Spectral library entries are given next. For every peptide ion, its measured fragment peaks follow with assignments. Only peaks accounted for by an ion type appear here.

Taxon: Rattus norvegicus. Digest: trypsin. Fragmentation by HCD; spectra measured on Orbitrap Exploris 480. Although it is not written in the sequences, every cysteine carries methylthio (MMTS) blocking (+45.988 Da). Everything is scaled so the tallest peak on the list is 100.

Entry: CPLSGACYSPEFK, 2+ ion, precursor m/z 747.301
<120.081, 16> [immonium F]
<122.010, 4> [a1]
<129.102, 9> [y1-H2O]
<130.086, 6> [y1-NH3]
<136.076, 10> [immonium Y]
<147.113, 11> [y1]
<183.149, 41> [int. PL-CO]
<201.123, 4> [int. LS]
<211.144, 25> [int. PL]
<216.098, 4> [int. SGA]
<219.062, 45> [a2]
<227.103, 5> [int. PE]
<247.057, 57> [b2]
<276.172, 3> [y2-H2O]
<280.166, 3> [int. PLS-H2O]
<294.181, 22> [y2]
<298.176, 9> [int. PLS]
<342.131, 7> [b3-H2O]
<360.140, 17> [b3]
<374.171, 4> [int. PEF]
<419.177, 5> [a4]
<429.163, 4> [b4-H2O]
<447.172, 12> [b4]
<520.277, 52> [y4]
<547.233, 4> [a6]
<575.229, 5> [b6]
<607.310, 19> [y5]
<663.793, 5> [y12-H2O++]
<672.802, 15> [y12++]
<738.300, 4> [precursor-H2O++]
<770.371, 12> [y6]
<919.367, 26> [y7]
<990.405, 16> [y8]
<1047.428, 57> [y9]
<1116.447, 5> [y10-H2O]
<1134.460, 100> [y10]
<1247.546, 30> [y11]
Confidence in the match: high

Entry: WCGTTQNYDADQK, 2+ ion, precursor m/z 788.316
<129.102, 15> [y1-H2O]
<130.086, 8> [y1-NH3]
<136.076, 4> [immonium Y]
<147.113, 17> [y1]
<159.077, 3> [int. GT]
<159.091, 100> [immonium W]
<230.112, 5> [int. TQ]
<244.094, 3> [int. DQ]
<257.161, 13> [y2-H2O]
<258.144, 23> [y2-NH3]
<275.171, 31> [y2]
<308.088, 38> [a2]
<336.083, 22> [b2]
<390.198, 16> [y3]
<393.102, 9> [b3]
<461.236, 26> [y4]
<466.160, 4> [a4]
<476.142, 4> [b4-H2O]
<494.152, 5> [b4]
<576.263, 31> [y5]
<611.772, 3> [y11-H2O++]
<695.273, 3> [y12++]
<706.236, 4> [b6-NH3]
<739.326, 28> [y6]
<779.303, 5> [precursor-H2O++]
<820.280, 4> [b7-NH3]
<836.347, 6> [y7-NH3]
<853.367, 51> [y7]
<963.420, 5> [y8-H2O]
<964.401, 21> [y8-NH3]
<981.426, 24> [y8]
<983.339, 4> [b8-NH3]
<1000.363, 3> [b8]
<1065.456, 4> [y9-NH3]
<1082.475, 44> [y9]
<1115.381, 6> [b9]
<1183.525, 15> [y10]
<1222.540, 7> [y11-H2O]
<1223.523, 9> [y11-NH3]
<1240.546, 81> [y11]
<1372.511, 5> [y12-NH3]
<1389.541, 44> [y12]
Confidence in the match: high

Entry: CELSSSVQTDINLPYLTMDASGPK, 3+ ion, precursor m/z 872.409
<129.102, 12> [y1-H2O]
<130.087, 4> [y1-NH3]
<136.076, 20> [immonium Y]
<147.114, 7> [y1]
<173.129, 4> [int. LS-CO]
<183.150, 7> [int. LP-CO]
<197.129, 4> [int. LT-H2O]
<200.140, 7> [int. VQ-CO]
<201.124, 7> [int. LS]
<211.145, 7> [int. LP]
<215.139, 4> [int. LT]
<228.135, 7> [int. VQ]
<229.119, 4> [int. DI]
<233.128, 14> [int. PY-CO]
<251.053, 6> [a2]
<261.125, 14> [int. PY]
<279.047, 24> [b2]
<301.189, 4> [y3]
<343.163, 5> [int. DIN]
<374.208, 4> [int. LPY]
<392.133, 6> [b3]
<444.209, 4> [int. VQTD]
<459.261, 7> [y5]
<479.169, 4> [b4]
<574.284, 8> [y6]
<590.290, 29> [y11++]
<646.837, 4> [y12++]
<705.317, 15> [y7]
<806.371, 36> [y8]
<919.453, 28> [y9]
<1065.511, 8> [y10-NH3]
<1082.520, 18> [y10]
<1096.427, 9> [b10]
<1161.573, 6> [y11-H2O]
<1179.572, 100> [y11]
<1406.720, 7> [y13]
Confidence in the match: high